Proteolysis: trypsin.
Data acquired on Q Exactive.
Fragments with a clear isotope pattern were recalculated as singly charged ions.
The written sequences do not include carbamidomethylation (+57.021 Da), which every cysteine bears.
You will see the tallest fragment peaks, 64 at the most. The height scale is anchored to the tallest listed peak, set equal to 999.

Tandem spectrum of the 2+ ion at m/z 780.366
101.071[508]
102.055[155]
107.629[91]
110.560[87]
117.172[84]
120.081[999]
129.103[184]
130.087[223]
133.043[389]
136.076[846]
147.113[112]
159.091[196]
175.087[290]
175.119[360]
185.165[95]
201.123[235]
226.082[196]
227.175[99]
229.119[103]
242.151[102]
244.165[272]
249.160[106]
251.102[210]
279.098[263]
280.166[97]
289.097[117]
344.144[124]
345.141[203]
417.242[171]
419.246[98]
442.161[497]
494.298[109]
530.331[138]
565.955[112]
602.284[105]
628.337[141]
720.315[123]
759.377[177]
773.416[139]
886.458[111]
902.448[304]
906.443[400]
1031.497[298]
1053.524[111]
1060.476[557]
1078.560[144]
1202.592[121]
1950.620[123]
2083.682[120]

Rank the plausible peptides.
- LDDYFFMGPEGLR	99%

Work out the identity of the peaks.
102.06 -> Imm-E, 120.08 -> Imm-F, 136.08 -> Imm-Y, 175.12 -> y1, 201.12 -> a2, 229.12 -> b2, 344.14 -> b3, 628.34 -> y6, 759.38 -> y7, 906.44 -> y8, 1053.52 -> y9

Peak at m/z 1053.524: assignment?
m/z 1053.524 is identified as y9, representing the last 9 residues (FFMGPEGLR), charge 1+.

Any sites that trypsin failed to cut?
Count: 0.

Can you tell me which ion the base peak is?
Assignment for m/z 120.081: Imm-F, i.e. the immonium ion of phenylalanine.